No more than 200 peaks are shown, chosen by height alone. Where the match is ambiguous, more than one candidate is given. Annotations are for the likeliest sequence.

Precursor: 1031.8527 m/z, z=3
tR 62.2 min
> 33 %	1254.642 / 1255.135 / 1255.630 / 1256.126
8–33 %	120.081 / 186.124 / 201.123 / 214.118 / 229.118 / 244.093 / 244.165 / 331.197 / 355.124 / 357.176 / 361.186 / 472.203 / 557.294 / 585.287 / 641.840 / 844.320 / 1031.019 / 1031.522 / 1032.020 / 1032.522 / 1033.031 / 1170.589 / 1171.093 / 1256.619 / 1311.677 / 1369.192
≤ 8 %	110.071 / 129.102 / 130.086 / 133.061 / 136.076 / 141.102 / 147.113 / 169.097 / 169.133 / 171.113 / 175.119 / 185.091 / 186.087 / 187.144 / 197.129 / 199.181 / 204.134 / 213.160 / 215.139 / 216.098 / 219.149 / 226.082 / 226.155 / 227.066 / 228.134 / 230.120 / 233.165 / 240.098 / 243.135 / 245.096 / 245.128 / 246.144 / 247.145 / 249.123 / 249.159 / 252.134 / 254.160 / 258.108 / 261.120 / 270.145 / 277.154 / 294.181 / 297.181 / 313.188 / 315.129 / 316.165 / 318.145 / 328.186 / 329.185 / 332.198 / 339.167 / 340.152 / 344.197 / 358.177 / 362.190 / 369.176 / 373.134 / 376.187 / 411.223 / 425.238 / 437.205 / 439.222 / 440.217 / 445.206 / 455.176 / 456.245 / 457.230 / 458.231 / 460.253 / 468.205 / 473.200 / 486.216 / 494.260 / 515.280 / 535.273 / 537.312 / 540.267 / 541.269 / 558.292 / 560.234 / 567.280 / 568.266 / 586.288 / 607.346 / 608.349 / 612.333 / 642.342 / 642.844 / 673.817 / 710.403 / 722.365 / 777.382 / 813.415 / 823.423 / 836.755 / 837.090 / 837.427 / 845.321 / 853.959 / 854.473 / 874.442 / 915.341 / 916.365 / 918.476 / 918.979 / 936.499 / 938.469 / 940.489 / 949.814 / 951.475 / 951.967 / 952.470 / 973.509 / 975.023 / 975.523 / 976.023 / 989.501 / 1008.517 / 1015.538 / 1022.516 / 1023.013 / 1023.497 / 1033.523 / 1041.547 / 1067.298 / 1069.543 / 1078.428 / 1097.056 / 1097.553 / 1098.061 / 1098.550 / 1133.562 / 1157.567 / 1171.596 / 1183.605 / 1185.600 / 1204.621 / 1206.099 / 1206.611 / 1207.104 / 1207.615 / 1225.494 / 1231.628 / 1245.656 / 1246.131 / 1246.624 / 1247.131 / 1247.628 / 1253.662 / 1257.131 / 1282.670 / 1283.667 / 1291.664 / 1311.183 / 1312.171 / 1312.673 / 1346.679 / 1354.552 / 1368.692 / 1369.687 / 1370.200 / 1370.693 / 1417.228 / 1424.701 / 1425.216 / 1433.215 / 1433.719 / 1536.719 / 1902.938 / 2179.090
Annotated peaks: 975.523: y17(2+) | 1097.553: y19(2+) +ED | 1206.611: y21(2+) +AF | 1433.215: y25(2+) | 229.118: b2 +VE | 357.176: b3 +Q | 472.203: b4 +D | 585.287: b5 +L | 1246.131: y22-18(2+) | 1424.701: y25-17(2+) | 339.167: b3-18 | 340.152: b3-17 | 455.176: b4-17 | 567.280: b5-18 | 568.266: b5-17 | 201.123: a2 | 329.185: a3 | 557.294: a5 | 240.098: int EGA-18 | 258.108: int EGA | 316.165: int PAF | 355.124: int EQD-18 | 373.134: int EQD | 445.206: int PAFE | 456.245: int LQDV | 486.216: int EQDL | 560.234: int PAFED | 120.081: Imm-F | 136.076: Imm-Y | 230.120: b2 M+1 | 358.177: b3 M+1 | 586.288: b5 M+1 | 976.023: y17(2+) M+1 | 1098.061: y19(2+) M+1 | 1207.104: y21(2+) M+1 | 1207.615: y21(2+) M+2 | 1246.624: y22-18(2+) M+1 | 1247.131: y22-18(2+) M+2 | 1247.628: y22-18(2+) M+3 | 1433.719: y25(2+) M+1
Potential peptides:
  VEQDLPAFEDLEGAARALMRLQDVYML (0.90)
Modified residues: none
Formula: C136H217N35O43S2
Mass error: +1.7 ppm
Intensity explained: 20%
Organism: Homo sapiens
Observed mass: 3092.536 Da
Order not shown by the fragments: V1-E2, A7-F8, E9-D10, L11-L27

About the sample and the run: Species: Homo sapiens. Fragmentation: HCD.